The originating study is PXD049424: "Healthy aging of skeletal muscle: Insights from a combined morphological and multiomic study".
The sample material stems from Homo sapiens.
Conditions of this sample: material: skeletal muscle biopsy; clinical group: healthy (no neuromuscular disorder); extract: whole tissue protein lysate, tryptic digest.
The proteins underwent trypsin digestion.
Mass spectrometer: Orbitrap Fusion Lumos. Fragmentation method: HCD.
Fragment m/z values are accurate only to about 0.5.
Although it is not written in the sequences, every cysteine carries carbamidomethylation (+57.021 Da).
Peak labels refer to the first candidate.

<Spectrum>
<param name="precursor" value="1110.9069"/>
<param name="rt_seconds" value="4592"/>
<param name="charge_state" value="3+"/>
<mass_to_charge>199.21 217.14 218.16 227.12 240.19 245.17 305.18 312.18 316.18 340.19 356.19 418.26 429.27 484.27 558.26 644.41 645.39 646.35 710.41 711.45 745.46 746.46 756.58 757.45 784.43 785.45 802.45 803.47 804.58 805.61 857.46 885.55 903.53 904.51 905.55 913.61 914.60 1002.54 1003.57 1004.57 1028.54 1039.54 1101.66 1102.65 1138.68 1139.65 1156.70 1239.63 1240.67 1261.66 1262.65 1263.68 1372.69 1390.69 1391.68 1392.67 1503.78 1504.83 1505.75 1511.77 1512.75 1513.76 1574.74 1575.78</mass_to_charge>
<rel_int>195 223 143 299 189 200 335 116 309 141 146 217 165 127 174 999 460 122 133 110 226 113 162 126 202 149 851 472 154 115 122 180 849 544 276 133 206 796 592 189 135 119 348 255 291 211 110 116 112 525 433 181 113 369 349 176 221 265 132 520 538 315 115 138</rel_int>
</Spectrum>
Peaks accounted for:
218.16	y2
305.18	y3
418.26	y4
644.41	y6
745.46	y7
802.45	y8
903.53	y9
1002.54	y10
1101.66	y11
1261.66	y12
1390.69	y13
1503.78	y14
1574.74	y15
227.12	b2
356.19	b3
484.27	b4
710.41	b6
1039.54	b9
1138.68	b10
1239.63	b11
1511.77	b14
756.58	b14^2
784.43	y8-18
885.55	y9-18
1372.69	y13-18
199.21	a2
645.39	y6 iso1
746.46	y7 iso1
803.47	y8 iso1
904.51	y9 iso1
1003.57	y10 iso1
1102.65	y11 iso1
1139.65	b10 iso1
1240.67	b11 iso1
1262.65	y12 iso1
1391.68	y13 iso1
1575.78	y15 iso1
Matches:
  IIEKPEPMTVTTGNPFALECVVTGTPELSAK picked at isotope +1 - medium
  IIEKPEPMTVTTGN[+0.9840]PFALECVVTGTPELSAK - very low
Deamidation and a 13C precursor both add about 1 Da.
From protein: Titin (TTN, Q8WZ42)
Location: 7574-7604
Taxon: Homo sapiens
Measured neutral mass: 3329.699 Da (M+1 peak)